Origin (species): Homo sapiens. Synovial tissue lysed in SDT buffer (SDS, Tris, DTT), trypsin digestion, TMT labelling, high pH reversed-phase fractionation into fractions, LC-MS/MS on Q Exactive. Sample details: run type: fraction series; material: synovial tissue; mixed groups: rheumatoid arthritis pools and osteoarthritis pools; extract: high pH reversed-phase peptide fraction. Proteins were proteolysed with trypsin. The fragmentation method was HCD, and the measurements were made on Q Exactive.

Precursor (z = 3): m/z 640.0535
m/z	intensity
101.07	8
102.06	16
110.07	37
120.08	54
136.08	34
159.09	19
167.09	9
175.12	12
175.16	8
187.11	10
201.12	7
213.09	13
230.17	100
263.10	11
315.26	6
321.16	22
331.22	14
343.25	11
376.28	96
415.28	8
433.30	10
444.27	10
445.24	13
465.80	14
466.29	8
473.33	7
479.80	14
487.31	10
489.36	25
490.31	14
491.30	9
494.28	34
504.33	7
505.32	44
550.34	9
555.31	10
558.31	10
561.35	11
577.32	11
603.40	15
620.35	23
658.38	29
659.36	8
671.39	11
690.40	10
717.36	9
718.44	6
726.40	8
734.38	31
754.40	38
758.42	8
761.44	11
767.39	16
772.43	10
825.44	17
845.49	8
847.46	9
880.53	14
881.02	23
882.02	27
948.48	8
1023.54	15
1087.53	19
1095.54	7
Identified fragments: y1 at 376.28, y3 at 603.40, b1 at 343.25, b3++ at 415.28, b4++ at 479.80, b7++ at 658.38, a1 at 315.26, imm E at 102.06, intact tag at 230.17
Interpretation: (+229.16)-IK(+229.16)EELEDLNK(+229.16) - 99%
Mods: a TMT 6/10/11-plex tag on the N-terminus, a TMT 6/10/11-plex tag on K2 and a TMT 6/10/11-plex tag on K10
Formula: C77[13C]12H151N16[15N]3O26
Theoretical neutral mass: 1917.1391 Da
Mass error: -0.2 ppm
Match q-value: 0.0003
Protein's organism: Homo sapiens
Residues whose order the peaks leave open: K2-E3, L5-D7, L8-N9